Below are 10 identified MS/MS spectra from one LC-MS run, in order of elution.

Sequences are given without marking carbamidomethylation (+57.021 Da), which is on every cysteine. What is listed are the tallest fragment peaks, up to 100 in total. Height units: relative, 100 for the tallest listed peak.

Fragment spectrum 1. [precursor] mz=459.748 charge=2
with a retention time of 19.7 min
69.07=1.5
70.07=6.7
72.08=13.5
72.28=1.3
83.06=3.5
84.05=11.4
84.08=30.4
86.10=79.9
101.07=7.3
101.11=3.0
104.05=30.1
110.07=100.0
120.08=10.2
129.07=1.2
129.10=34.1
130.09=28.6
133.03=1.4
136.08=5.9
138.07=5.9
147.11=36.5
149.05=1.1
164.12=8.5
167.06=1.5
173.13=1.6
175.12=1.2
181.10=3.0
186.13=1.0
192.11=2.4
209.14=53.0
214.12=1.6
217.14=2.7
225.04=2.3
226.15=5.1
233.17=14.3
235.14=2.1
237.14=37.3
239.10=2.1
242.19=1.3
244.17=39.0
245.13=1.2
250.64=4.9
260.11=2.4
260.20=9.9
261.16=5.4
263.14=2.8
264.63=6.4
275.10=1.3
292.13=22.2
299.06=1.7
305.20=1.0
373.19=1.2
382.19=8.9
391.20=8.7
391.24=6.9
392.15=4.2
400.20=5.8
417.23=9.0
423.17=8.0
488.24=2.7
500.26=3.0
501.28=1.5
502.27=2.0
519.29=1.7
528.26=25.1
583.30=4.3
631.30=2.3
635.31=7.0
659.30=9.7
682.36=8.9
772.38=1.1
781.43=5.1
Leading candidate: HVYQMLK (0.99)
Elemental formula: C42H67N11O10S; Theoretical neutral mass: 917.4793 Da; Matched intensity: 80%; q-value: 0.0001
Marked peaks: 147.11 y1, 260.20 y2, 391.24 y3, 519.29 y4, 682.36 y5, 781.43 y6, 237.14 b2, 400.20 b3, 528.26 b4, 264.63 b4^2+, 659.30 b5, 772.38 b6, 129.10 y1-H2O, 130.09 y1-NH3, 242.19 y2-H2O, 502.27 y4-NH3, 382.19 b3-H2O, 209.14 a2, 500.26 a4, 631.30 a5, 217.14 int. ML-CO, 235.14 int. VY-CO, 245.13 int. ML, 260.11 int. QM, 263.14 int. VY, 292.13 int. YQ, 373.19 int. QML, 391.20 int. VYQ, 423.17 int. YQM, 72.08 imm. V, 84.05 imm. Q-NH3, 84.08 imm. K-NH3, 86.10 imm. L/I, 101.07 imm. Q, 101.11 imm. K, 104.05 imm. M, 110.07 imm. H, 136.08 imm. Y

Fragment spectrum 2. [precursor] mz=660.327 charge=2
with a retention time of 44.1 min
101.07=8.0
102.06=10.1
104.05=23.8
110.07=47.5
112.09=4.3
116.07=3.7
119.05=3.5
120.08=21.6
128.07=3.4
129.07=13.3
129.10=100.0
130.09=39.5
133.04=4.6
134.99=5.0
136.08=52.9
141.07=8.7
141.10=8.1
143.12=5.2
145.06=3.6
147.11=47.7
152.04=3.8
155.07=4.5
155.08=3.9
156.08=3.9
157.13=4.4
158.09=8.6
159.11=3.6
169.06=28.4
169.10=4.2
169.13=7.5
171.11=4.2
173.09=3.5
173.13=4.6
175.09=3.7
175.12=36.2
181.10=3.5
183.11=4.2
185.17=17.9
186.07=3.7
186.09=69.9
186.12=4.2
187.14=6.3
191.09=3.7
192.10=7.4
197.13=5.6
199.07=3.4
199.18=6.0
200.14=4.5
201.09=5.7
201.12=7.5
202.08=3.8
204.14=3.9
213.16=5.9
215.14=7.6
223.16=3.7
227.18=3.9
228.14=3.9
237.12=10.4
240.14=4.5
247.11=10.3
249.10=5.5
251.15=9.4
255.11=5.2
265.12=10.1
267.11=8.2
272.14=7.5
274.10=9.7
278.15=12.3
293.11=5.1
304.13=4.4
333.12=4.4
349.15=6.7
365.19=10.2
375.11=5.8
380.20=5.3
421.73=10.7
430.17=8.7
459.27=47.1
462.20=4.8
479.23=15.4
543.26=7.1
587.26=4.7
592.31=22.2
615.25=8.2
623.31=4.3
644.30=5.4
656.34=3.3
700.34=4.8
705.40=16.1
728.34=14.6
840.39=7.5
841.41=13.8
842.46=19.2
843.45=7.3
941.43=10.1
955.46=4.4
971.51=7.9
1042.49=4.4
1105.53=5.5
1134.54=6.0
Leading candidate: GQYEHLINSMK (0.99)
Elemental formula: C57H90N16O18S; Theoretical neutral mass: 1318.6340 Da; Matched intensity: 64%; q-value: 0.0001
Marked peaks: 147.11 y1, 278.15 y2, 365.19 y3, 479.23 y4, 592.31 y5, 705.40 y6, 842.46 y7, 421.73 y7^2+, 971.51 y8, 1134.54 y9, 186.09 b2, 349.15 b3, 615.25 b5, 728.34 b6, 841.41 b7, 955.46 b8, 1042.49 b9, 587.26 b10^2+, 129.10 y1-H2O, 130.09 y1-NH3, 462.20 y4-NH3, 623.31 y10-NH3^2+, 169.06 b2-NH3, 158.09 a2, 700.34 a6, 199.18 int. LI-CO, 200.14 int. IN-CO, 202.08 int. NS, 223.16 int. HL-CO, 227.18 int. LI, 228.14 int. IN, 249.10 int. EH-H2O, 251.15 int. HL, 265.12 int. YE-CO, 267.11 int. EH, 293.11 int. YE, 333.12 int. NSM, 380.20 int. EHL, 430.17 int. YEH, 543.26 int. YEHL, 101.07 imm. Q, 102.06 imm. E, 104.05 imm. M, 110.07 imm. H, 136.08 imm. Y

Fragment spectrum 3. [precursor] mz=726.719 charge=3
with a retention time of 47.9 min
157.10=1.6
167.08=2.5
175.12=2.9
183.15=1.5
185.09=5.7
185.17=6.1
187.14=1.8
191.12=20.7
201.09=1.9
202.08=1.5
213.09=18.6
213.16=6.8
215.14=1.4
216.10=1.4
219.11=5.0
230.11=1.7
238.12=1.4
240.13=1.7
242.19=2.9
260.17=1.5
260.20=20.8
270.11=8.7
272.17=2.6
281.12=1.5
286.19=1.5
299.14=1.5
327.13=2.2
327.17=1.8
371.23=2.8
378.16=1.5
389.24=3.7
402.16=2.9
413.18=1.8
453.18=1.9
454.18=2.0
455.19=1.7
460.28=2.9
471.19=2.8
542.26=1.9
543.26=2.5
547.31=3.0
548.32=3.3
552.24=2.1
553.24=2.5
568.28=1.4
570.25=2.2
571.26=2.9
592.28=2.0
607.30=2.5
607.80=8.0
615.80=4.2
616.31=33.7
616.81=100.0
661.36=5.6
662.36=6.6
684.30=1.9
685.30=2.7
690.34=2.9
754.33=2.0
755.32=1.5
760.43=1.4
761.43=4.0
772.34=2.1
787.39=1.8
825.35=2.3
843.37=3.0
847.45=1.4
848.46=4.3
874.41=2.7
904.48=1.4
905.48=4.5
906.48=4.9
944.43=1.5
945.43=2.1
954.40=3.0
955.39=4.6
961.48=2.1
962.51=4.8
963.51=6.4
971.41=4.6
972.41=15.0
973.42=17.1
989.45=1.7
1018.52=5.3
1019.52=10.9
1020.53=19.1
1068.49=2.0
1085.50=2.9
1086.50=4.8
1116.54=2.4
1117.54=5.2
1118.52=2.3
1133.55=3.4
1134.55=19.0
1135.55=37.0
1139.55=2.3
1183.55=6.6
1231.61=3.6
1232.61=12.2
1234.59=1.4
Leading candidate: IVLPSAASQKPPDSPPESTEK (0.90)
Elemental formula: C95H156N24O34; Theoretical neutral mass: 2177.1216 Da; Matched intensity: 12%; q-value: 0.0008
Marked peaks: 690.34 y6, 787.39 y7, 874.41 y8, 989.45 y9, 1086.50 y10, 1183.55 y11, 592.28 y11^2+, 213.16 b2, 972.41 y9-NH3, 1068.49 y10-H2O, 185.17 a2, 973.42 y9-NH3 iso1

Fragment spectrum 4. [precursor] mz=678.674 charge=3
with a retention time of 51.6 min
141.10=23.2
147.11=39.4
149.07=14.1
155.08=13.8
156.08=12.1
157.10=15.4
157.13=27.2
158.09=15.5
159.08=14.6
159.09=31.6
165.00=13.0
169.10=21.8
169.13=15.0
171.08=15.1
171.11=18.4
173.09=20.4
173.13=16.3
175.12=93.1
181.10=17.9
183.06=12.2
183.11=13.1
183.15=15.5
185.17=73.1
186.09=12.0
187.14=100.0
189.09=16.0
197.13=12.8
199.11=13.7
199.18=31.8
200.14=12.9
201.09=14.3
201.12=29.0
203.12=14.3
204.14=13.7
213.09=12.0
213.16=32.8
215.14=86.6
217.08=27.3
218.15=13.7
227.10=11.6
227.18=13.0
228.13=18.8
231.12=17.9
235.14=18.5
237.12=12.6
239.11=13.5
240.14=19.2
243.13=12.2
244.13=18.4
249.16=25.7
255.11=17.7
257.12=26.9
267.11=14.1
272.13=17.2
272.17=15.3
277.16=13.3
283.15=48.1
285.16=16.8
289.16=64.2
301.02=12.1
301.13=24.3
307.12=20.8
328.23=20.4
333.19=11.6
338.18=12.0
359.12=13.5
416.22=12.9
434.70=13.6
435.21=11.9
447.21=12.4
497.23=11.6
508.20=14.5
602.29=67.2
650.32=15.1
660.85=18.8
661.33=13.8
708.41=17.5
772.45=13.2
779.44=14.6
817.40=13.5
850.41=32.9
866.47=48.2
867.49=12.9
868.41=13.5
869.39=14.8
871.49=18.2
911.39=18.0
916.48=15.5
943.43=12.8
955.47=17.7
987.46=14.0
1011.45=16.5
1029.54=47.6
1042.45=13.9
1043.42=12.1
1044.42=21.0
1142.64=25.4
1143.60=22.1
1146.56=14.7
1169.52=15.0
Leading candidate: AGQFLHYVLHHEPTDNR (0.99)
Elemental formula: C91H132N28O26; Theoretical neutral mass: 2032.9868 Da; Matched intensity: 19%; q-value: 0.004
Marked peaks: 175.12 y1, 289.16 y2, 602.29 y5, 868.41 y7, 434.70 y7^2+, 257.12 b3, 817.40 b7, 916.48 b8, 1029.54 b9, 158.09 y1-NH3, 272.13 y2-NH3, 987.46 y8-H2O, 239.11 b3-H2O

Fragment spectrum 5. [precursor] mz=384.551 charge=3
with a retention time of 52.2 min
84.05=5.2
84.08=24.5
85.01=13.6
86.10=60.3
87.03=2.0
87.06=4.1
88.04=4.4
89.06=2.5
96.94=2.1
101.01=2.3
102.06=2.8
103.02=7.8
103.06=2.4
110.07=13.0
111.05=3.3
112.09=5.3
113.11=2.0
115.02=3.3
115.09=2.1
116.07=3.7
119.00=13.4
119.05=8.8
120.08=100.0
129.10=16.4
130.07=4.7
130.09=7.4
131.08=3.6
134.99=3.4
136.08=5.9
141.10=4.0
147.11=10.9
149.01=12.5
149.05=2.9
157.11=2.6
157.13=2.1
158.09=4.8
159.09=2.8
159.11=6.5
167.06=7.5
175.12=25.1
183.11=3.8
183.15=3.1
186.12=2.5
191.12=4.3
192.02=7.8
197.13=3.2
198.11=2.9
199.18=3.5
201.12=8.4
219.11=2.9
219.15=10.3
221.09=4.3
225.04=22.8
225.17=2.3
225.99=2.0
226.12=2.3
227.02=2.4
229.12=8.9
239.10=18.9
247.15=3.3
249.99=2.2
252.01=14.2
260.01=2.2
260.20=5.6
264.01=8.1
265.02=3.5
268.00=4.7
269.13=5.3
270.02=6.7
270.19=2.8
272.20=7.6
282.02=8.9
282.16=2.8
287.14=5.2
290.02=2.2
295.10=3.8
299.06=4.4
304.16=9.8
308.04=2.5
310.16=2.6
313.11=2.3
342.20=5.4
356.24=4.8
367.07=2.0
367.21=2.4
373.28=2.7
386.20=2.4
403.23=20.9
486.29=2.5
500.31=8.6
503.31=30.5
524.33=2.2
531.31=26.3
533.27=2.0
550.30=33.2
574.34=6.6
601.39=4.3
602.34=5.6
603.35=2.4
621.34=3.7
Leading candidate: RLNFAFVER (0.99)
Elemental formula: C53H82N16O13; Theoretical neutral mass: 1150.6247 Da; Matched intensity: 45%; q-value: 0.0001
Marked peaks: 175.12 y1, 304.16 y2, 403.23 y3, 550.30 y4, 621.34 y5, 270.19 b2, 531.31 b4, 602.34 b5, 157.11 y1-H2O, 158.09 y1-NH3, 287.14 y2-NH3, 386.20 y3-NH3, 533.27 y4-NH3, 367.21 b3-NH3, 356.24 a3, 503.31 a4, 574.34 a5, 84.05 imm. E-H2O, 86.10 imm. L/I, 87.06 imm. N, 102.06 imm. E, 112.09 imm. R-NH3, 120.08 imm. F

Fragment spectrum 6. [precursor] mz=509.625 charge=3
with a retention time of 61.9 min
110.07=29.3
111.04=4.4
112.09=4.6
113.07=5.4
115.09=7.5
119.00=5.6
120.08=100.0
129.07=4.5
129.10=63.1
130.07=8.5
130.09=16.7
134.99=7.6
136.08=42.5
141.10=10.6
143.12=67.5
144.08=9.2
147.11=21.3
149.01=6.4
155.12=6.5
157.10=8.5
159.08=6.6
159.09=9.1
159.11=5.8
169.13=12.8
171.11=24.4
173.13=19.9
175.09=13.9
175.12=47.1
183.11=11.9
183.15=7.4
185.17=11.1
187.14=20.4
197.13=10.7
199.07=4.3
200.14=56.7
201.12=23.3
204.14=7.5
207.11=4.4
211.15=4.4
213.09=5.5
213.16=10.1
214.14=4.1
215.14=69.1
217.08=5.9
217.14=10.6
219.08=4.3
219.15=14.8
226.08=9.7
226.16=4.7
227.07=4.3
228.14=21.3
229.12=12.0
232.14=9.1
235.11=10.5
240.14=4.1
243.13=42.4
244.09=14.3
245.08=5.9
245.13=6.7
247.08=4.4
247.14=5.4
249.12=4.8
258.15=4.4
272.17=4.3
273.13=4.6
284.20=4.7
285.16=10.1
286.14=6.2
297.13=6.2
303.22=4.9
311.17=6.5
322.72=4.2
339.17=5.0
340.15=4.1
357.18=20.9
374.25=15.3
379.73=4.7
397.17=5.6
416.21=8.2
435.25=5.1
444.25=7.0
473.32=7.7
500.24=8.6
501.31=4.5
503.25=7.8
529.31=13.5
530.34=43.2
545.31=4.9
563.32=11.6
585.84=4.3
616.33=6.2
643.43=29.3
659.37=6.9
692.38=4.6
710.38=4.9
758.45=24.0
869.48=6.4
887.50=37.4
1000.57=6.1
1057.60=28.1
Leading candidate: LENIGIEDLGVAKR (0.99)
Elemental formula: C66H115N19O22; Theoretical neutral mass: 1525.8464 Da; Matched intensity: 33%; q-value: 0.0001
Marked peaks: 175.12 y1, 303.22 y2, 374.25 y3, 473.32 y4, 530.34 y5, 643.43 y6, 758.45 y7, 379.73 y7^2+, 887.50 y8, 444.25 y8^2+, 1057.60 y10, 529.31 y10^2+, 585.84 y11^2+, 243.13 b2, 357.18 b3, 435.25 y8-H2O^2+, 339.17 b3-H2O, 340.15 b3-NH3, 215.14 a2, 228.14 int. GVA, 284.20 int. IGI, 285.16 int. NIG, 286.14 int. DLG, 112.09 imm. R-NH3

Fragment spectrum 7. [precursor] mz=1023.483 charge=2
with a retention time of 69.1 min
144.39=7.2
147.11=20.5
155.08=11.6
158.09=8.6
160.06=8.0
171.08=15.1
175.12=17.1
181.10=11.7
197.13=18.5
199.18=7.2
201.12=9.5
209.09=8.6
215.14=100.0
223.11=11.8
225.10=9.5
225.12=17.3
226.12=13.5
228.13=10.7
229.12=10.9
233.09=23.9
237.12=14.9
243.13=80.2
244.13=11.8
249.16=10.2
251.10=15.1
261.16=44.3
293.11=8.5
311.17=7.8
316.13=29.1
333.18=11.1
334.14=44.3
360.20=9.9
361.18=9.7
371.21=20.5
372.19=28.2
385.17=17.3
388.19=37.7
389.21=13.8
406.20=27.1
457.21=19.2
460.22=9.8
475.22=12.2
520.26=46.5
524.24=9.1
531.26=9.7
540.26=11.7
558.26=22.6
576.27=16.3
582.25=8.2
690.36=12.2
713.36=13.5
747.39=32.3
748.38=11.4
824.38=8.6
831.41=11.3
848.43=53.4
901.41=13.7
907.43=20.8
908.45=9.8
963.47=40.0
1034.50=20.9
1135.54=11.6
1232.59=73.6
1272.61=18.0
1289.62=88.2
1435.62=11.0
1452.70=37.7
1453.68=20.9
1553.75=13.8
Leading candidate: EIYSTYGPTADTGGLMQNK (0.99)
Elemental formula: C88H136N22O32S; Theoretical neutral mass: 2044.9412 Da; Matched intensity: 67%; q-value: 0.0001
Marked peaks: 147.11 y1, 261.16 y2, 389.21 y3, 520.26 y4, 690.36 y6, 747.39 y7, 848.43 y8, 963.47 y9, 1034.50 y10, 1135.54 y11, 1232.59 y12, 1289.62 y13, 1452.70 y14, 1553.75 y15, 243.13 b2, 406.20 b3, 244.13 y2-NH3, 371.21 y3-H2O, 372.19 y3-NH3, 831.41 y8-NH3, 1272.61 y13-NH3, 225.12 b2-H2O, 388.19 b3-H2O, 475.22 b4-H2O, 576.27 b5-H2O, 215.14 a2, 155.08 int. GP, 223.11 int. YS-CO, 228.13 int. GGL, 233.09 int. YS-H2O, 251.10 int. YS, 385.17 int. PTAD

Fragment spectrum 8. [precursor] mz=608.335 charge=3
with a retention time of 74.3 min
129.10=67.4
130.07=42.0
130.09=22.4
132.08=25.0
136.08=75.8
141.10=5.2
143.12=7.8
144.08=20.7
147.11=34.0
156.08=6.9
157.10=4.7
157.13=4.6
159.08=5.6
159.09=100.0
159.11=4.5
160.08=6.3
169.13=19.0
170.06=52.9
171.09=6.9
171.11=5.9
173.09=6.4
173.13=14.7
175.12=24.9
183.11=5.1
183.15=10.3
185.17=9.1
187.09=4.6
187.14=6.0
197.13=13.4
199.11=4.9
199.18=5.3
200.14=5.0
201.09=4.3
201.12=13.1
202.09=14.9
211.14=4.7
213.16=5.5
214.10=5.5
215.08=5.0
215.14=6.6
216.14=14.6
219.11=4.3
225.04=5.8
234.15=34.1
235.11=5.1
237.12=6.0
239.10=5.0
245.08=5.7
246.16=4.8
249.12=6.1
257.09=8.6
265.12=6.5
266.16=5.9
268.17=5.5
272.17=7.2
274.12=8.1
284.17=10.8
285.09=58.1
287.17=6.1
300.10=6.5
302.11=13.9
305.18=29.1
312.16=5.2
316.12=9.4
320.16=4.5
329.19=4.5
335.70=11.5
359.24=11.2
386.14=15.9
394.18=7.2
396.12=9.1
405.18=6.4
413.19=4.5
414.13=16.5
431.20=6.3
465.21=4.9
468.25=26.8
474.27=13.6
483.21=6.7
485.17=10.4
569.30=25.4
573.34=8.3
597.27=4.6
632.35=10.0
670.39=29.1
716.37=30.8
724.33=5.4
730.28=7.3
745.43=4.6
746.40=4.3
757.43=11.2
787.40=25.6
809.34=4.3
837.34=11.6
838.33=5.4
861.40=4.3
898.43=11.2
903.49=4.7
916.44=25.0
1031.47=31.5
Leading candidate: KFNEIITGYSPVDIAR (0.90)
Elemental formula: C83H131N21O25; Theoretical neutral mass: 1821.9625 Da; Matched intensity: 16%; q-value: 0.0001
Marked peaks: 175.12 y1, 246.16 y2, 359.24 y3, 474.27 y4, 573.34 y5, 287.17 y5^2+, 670.39 y6, 335.70 y6^2+, 757.43 y7, 632.35 b5, 745.43 b6, 903.49 b8, 136.08 imm. Y

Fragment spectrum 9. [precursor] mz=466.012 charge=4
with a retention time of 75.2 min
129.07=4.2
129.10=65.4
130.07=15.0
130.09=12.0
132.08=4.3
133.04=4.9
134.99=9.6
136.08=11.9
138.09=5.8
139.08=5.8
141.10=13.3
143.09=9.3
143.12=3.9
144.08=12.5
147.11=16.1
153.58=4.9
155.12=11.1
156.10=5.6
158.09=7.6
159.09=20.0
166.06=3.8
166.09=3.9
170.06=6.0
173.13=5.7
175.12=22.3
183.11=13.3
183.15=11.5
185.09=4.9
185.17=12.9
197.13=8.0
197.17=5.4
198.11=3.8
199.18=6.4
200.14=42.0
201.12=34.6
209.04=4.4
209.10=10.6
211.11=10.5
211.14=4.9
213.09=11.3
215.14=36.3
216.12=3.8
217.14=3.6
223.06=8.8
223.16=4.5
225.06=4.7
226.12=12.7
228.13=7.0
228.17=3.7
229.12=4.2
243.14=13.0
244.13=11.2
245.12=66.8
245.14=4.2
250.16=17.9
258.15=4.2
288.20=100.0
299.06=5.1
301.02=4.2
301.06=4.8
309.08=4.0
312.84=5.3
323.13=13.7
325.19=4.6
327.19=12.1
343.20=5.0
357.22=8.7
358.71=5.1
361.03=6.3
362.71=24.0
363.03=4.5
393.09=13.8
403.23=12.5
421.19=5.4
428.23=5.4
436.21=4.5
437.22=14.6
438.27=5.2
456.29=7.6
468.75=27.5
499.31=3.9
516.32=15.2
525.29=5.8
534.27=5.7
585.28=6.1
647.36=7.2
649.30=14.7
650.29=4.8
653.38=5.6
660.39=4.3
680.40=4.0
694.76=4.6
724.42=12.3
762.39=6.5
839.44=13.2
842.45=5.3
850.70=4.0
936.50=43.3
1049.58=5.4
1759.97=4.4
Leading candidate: NLEIVDKLPDAHLDIR (0.99)
Elemental formula: C82H137N23O26; Theoretical neutral mass: 1860.0105 Da; Matched intensity: 37%; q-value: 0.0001
Marked peaks: 175.12 y1, 288.20 y2, 403.23 y3, 516.32 y4, 653.38 y5, 327.19 y5^2+, 724.42 y6, 362.71 y6^2+, 839.44 y7, 936.50 y8, 468.75 y8^2+, 312.84 y8^3+, 1049.58 y9, 525.29 y9^2+, 228.13 b2, 158.09 y1-NH3, 211.11 b2-NH3, 200.14 a2, 343.20 int. VDK, 357.22 int. DKL, 421.19 int. PDAH, 437.22 int. DAHL, 456.29 int. IVDK, 534.27 int. PDAHL, 649.30 int. PDAHLD

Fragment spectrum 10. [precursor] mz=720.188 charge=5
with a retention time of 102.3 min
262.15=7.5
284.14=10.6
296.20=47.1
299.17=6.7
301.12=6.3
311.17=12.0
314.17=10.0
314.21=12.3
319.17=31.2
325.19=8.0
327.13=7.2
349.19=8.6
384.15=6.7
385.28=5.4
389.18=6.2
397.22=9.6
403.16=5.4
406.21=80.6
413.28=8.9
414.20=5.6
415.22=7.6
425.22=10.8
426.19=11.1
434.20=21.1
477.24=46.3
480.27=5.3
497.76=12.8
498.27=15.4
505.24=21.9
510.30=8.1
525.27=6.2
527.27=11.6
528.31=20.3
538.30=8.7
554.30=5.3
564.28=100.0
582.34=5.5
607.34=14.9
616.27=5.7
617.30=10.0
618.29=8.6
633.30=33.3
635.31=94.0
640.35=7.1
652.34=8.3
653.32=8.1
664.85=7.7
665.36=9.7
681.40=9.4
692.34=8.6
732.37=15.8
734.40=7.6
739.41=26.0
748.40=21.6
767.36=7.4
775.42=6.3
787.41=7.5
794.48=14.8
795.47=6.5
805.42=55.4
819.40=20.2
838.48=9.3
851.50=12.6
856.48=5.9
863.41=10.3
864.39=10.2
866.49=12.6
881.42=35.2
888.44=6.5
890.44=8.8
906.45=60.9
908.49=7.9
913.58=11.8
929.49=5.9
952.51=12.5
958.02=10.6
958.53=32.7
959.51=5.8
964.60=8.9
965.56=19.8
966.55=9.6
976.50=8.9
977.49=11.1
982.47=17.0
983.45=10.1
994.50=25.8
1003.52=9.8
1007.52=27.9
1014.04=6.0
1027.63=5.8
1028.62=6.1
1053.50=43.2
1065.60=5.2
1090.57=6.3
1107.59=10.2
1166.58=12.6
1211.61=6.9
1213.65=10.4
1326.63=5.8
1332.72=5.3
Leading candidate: ITVVDPNVNLNPNLKEVIGLQDGFTTGLASAGSSR (0.99)
Elemental formula: C156H258N44O53; Theoretical neutral mass: 3595.8846 Da; Matched intensity: 47%; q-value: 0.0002
Marked peaks: 262.15 y2, 349.19 y3, 406.21 y4, 477.24 y5, 564.28 y6, 635.31 y7, 748.40 y8, 805.42 y9, 1007.52 y11, 1211.61 y13, 1326.63 y14, 314.21 b3, 413.28 b4, 528.31 b5, 739.41 b7, 838.48 b8, 952.51 b9, 1065.60 b10, 389.18 y4-NH3, 617.30 y7-H2O, 618.29 y7-NH3, 787.41 y9-H2O, 296.20 b3-H2O, 1213.65 b23-NH3^2+, 385.28 a4, 299.17 int. GLQ, 301.12 int. QDG, 311.17 int. PNV, 314.17 int. VVD, 327.13 int. DPN, 414.20 int. GLQD, 415.22 int. TVVD, 425.22 int. PNVN, 538.30 int. PNVNL, 652.34 int. PNVNLN, 681.40 int. PNLKEV
Likely co-fragmented peptide: AGVPLLDWAETIR [z=2] - 325.19 b4, 775.42 y6, 890.44 y7, 1003.52 y8

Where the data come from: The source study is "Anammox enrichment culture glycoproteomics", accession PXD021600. The study's record names Candidatus Kuenenia stuttgartensis and Candidatus Brocadia sapporoensis. The study characterises the surface-layer protein glycosylation of anammox bacteria, mainly Ca. Kuenenia stuttgartiensis, using a new untargeted glycoproteomics approach that bins glycan masses from high-resolution shotgun proteomics data. Enrichment culture biomass and a gel-isolated putative surface-layer protein of Ca. Brocadia sapporoensis were analysed. Recorded for this sample: material: enrichment culture biomass. The sample was digested using trypsin. How were the spectra acquired? On Q Exactive, using HCD.